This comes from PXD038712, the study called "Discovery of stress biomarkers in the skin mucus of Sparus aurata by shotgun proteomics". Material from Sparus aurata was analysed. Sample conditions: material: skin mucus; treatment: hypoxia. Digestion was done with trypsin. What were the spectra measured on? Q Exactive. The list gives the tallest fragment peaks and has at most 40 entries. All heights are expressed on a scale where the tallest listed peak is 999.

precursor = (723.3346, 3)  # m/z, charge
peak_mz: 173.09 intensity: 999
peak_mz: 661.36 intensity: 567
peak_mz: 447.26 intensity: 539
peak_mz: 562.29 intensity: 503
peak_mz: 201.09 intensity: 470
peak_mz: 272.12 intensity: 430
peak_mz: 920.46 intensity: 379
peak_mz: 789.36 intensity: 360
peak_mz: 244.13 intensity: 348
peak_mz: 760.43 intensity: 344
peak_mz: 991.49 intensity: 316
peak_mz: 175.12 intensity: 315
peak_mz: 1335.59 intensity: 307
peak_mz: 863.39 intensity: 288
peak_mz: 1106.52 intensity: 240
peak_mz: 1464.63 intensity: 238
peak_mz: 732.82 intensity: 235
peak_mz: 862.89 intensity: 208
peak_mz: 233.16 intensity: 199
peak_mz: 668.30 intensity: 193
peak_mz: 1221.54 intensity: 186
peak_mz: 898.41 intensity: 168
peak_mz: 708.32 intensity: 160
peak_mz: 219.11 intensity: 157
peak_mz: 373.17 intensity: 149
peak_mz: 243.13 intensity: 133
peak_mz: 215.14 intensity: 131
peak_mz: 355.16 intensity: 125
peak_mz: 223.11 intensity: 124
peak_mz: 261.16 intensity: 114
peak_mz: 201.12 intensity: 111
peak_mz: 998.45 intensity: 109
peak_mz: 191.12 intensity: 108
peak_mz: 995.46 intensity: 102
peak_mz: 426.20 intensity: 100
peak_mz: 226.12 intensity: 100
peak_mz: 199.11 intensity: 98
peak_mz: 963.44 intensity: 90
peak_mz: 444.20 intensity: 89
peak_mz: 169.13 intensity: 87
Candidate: TAAEAFLENDDAC(cam)VVDSGKR (secure)
Theoretical neutral mass: 2166.9852 Da
Share of listed intensity explained: 92%
Bond coverage: 16 of 19
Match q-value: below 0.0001
Organism: Sparus aurata
Measured neutral mass: 2166.982 Da
Labelled peaks:
173.09 → b2
661.36 → y6
447.26 → y4
562.29 → y5
201.09 → internal-AE
272.12 → internal-AAE
920.46 → y8
789.36 → y14++
244.13 → b3
760.43 → y7
991.49 → y9
175.12 → y1
1335.59 → y12
863.39 → y15++ M+1
1106.52 → y10
1464.63 → y13
732.82 → y13++
862.89 → y15++
233.16 → internal-FL-CO
668.30 → y12++
1221.54 → y11
898.41 → y16++
219.11 → internal-AF
373.17 → b4
243.13 → internal-LE
215.14 → internal-LE-CO
355.16 → b4-H2O
261.16 → internal-FL
998.45 → y18++
191.12 → internal-AF-CO
426.20 → b5-H2O
226.12 → b3-H2O
444.20 → b5